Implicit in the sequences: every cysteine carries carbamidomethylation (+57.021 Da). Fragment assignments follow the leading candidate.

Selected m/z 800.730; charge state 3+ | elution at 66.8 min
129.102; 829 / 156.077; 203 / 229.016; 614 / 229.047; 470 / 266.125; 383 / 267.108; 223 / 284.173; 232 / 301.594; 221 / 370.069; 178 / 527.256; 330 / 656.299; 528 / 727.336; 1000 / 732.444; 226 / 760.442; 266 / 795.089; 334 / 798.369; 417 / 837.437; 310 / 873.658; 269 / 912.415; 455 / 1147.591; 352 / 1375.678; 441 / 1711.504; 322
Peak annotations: 156.077 (y1), 266.125 (y2-H2O), 267.108 (y2-NH3), 527.256 (y5), 656.299 (y6), 727.336 (y7), 732.444 (a6), 760.442 (b6), 798.369 (y8), 837.437 (b15²⁺), 912.415 (y9), 1147.591 (b10), 1375.678 (b12)
Best candidate: KIYQNIQDGSLDLNAAESGVQH (90%)
PTMs: none; Formula: C102H162N30O37; Intensity explained: 60%; Protein's organism: Homo sapiens; Residues the ladder does not order: K1-I6, Q7-S10, L11-D12, S18-Q21

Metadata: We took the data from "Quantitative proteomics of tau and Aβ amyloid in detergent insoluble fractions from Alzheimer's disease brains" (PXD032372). Sample organism: Homo sapiens. Sample conditions: material: frontal cortex; clinical group: Alzheimer's disease. Peptides were produced with Lys-N as the protease. Mass spectrometer Orbitrap Eclipse, fragmentation HCD.